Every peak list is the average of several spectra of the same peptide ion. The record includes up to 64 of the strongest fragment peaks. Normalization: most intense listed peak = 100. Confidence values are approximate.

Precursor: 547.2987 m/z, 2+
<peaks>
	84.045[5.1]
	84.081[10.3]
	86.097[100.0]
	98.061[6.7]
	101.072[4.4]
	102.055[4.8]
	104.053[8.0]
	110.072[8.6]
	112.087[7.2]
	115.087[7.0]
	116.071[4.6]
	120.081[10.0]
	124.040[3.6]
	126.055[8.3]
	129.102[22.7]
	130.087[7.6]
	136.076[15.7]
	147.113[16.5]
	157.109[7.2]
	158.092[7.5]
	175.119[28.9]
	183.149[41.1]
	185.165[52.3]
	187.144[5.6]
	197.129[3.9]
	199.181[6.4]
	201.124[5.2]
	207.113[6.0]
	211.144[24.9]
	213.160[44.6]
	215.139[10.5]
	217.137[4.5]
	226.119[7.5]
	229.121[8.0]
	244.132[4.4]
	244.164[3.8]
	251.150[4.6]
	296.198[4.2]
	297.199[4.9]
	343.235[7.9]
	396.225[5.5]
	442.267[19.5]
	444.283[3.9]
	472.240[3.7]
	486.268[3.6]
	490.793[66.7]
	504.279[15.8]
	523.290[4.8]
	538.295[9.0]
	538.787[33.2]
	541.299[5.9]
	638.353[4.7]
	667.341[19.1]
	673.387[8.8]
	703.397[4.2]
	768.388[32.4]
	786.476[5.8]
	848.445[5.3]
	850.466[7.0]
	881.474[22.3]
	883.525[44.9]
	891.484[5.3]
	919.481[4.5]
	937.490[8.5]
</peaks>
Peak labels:
y1 +R: 175.119
y6: 703.397
y7 +F: 850.466
y8 +S: 937.490
b7: 848.445
b8 +A: 919.481
y1-H2O: 157.109
y1-NH3: 158.092
a8: 891.484
parent-H2O++: 538.295
parent-NH3++: 538.787
Imm-L/I: 86.097
Imm-R-NH3: 112.087
Imm-F: 120.081
Peptide: RSFWLSAAR
Assignment confidence: confident
Next best: nothing close
Elemental formula: C50H76N16O12
Monoisotopic mass: 1092.5829 Da
Organism: Escherichia coli

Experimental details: The sample was prepared from Escherichia coli. Fragmentation | HCD.